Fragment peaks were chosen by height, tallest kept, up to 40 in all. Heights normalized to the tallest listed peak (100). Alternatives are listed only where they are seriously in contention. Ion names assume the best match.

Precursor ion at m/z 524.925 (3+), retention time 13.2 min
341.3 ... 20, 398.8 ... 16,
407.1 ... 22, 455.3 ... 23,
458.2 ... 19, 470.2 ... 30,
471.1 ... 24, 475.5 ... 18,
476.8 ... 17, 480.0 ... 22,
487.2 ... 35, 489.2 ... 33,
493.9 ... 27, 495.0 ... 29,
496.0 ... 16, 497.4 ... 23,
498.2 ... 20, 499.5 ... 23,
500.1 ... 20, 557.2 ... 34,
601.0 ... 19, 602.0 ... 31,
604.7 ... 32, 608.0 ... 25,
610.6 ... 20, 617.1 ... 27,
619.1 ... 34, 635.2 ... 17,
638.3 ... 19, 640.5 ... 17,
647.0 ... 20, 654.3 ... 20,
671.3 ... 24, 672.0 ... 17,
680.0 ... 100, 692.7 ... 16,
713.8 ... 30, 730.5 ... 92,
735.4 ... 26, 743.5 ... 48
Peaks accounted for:
- 341.3: y3
- 470.2: y4
- 557.2: y5
- 617.1: b10++
- 680.0: y11++
- 713.8: b12++
- 730.5: y12++
- 743.5: y6
Peptide candidates:
- ITC(cam)RNGQWSEPPK - 99%
Monoisotopic mass: 1571.7515 Da; Explained intensity: 34%; Backbone bonds with an ion: 7 of 12; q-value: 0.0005; Precursor neutral mass: 1571.753 Da; Stretches of unproven order: C3-Q7

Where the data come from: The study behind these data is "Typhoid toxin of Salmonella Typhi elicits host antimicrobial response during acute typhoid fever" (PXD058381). Sample species: Homo sapiens. The sample: material: blood plasma, immunodepleted of 14 abundant proteins. enzyme=trypsin. Data were collected with CID fragmentation on LTQ Orbitrap Elite. Fragment masses are of low resolution, good to about 0.5 m/z.